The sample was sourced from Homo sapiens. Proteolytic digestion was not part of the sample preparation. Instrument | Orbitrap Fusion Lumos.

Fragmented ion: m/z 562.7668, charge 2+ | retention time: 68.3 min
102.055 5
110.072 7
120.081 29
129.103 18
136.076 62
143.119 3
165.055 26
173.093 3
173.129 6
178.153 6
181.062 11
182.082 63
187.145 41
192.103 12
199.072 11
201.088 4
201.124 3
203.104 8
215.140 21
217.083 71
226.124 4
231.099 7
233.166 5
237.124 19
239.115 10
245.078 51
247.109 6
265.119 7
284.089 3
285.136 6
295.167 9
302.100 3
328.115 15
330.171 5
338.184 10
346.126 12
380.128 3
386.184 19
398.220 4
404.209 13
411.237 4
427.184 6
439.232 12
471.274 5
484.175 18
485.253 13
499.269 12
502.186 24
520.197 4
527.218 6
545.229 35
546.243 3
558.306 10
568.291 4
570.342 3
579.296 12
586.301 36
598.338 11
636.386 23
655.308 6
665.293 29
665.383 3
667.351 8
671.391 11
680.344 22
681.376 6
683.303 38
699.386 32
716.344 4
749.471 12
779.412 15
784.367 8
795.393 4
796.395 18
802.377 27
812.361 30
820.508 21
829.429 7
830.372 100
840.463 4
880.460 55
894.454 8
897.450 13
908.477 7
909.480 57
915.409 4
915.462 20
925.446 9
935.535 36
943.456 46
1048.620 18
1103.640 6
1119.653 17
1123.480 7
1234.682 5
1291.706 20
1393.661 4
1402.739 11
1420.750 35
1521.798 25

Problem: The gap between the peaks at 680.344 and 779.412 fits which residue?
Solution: Measured gap 99.068 versus residue mass 99.068: a match to valine (V).

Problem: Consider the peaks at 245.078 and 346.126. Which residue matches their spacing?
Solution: The separation is 101.048, consistent with threonine (T) at residue mass 101.048.

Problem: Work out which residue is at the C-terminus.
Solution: Y, that is, tyrosine.

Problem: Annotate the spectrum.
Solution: y1 +Y at 182.08; y2 +I at 295.17; y4 +HF at 579.30; y5 +T at 680.34; y6 +V at 779.41; y7 +T at 880.46; b2 +DE at 245.08; b3 +T at 346.13; b5 +VT at 546.24; b6 +H at 683.30; b7 +F at 830.37; b8 +I at 943.46; b3-18 at 328.12; b4-18 at 427.18; b6-18 at 665.29; b7-18 at 812.36; b8-18 at 925.45; a2 at 217.08; a6 at 655.31; a7 at 802.38; a8 at 915.46; internal-TV-28 at 173.13; internal-TV at 201.12; internal-ET-28 at 203.10; internal-ET at 231.10; internal-TH at 239.12; internal-HF at 285.14; internal-VTH at 338.18; internal-THF at 386.18; internal-HFI at 398.22; internal-TVTH at 439.23; internal-VTHF at 485.25; internal-THFI at 499.27; imm E at 102.06; imm H at 110.07; imm F at 120.08; imm Y at 136.08

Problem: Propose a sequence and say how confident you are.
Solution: DETVTHFIY (high)

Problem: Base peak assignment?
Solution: The signal at m/z 830.372 corresponds to b7, namely the first 7 residues (DETVTHF), charge 1+.

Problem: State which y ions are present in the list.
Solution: y1, y2, y4, y5, y6 and y7.